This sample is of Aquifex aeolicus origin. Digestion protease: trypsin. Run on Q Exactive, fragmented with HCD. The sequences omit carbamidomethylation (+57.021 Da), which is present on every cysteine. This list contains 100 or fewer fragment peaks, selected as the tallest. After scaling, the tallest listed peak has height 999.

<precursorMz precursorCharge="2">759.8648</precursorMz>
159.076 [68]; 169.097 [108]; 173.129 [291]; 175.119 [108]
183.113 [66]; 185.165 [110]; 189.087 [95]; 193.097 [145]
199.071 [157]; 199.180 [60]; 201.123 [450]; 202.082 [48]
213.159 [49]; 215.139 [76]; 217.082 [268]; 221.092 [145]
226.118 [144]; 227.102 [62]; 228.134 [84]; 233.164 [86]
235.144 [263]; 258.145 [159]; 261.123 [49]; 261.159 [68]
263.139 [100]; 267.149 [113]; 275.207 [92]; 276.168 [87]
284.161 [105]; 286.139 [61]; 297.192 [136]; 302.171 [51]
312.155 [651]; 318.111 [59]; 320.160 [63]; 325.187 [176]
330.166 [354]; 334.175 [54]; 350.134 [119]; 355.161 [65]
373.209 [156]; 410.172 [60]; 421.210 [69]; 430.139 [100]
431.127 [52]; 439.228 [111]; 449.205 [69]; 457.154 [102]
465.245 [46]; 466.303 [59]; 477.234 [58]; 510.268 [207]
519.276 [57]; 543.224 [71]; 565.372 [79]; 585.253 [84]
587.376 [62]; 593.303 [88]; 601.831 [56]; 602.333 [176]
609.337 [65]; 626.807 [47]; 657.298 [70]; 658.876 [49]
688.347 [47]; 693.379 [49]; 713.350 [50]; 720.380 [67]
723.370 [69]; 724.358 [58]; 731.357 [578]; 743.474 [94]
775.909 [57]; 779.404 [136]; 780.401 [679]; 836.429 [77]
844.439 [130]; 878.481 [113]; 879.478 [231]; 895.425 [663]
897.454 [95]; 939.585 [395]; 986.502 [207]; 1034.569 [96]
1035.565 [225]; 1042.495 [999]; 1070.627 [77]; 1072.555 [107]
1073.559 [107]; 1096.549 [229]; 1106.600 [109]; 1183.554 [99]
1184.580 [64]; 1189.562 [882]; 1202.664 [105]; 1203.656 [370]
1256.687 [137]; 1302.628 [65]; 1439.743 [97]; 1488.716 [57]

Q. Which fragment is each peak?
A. 1042.495 = y9; 1189.562 = y10; 780.401 = y7; 895.425 = y8; 312.155 = b3-H2O; 330.166 = b3; 217.082 = b2; 510.268 = y4; 199.071 = b2-H2O; 439.228 = y3; 175.119 = y1; 189.087 = a2; 276.168 = y2; 723.370 = y6; 609.337 = y5; 410.172 = int. FFD; 477.234 = b4; 334.175 = int. VAY; 302.171 = a3

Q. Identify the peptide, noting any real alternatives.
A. DTIFFDGNVAYTR
Match probability: 0.99
Alternative assignments: none

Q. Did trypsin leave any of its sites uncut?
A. Zero.

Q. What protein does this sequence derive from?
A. Outer membrane protein c (oprC, O66812), residues 545 to 557.

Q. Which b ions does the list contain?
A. b2, b3 and b4.